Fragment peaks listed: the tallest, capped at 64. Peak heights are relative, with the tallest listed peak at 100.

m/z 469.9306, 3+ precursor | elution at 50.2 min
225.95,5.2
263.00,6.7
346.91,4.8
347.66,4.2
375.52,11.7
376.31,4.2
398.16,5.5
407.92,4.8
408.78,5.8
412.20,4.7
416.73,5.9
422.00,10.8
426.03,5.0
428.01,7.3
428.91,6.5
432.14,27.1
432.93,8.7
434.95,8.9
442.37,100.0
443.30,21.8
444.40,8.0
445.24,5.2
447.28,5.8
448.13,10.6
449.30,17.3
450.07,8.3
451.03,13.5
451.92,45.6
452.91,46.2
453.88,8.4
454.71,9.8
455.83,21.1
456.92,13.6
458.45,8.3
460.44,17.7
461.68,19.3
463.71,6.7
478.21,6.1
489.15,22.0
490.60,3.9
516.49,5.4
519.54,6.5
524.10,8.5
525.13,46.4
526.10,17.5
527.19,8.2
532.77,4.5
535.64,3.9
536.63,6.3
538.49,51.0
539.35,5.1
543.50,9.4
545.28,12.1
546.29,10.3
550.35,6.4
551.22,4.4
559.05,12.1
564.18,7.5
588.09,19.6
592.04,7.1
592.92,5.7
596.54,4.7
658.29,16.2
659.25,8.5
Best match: [Carbamidomethyl]-HC[Carbamidomethyl]AVPQLIATLK 45%; H[Carbamidomethyl]C[Carbamidomethyl]AVPQLIATLK 5%
Same sequence; the site is what is uncertain.
Fragment ions (first sequence):
442.37: y8++
525.13: b4+
432.14: y4+ or b7++
526.10: b4+ M+1
658.29: y6+
545.28: y5+
375.52: b6++
659.25: y6+ M+1
524.10: b9++
398.16: a3+
426.03: b3+

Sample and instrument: The peptides result from digestion with trypsin. Fragmentation was carried out by CID. Fragment tolerance: 0.5 m/z.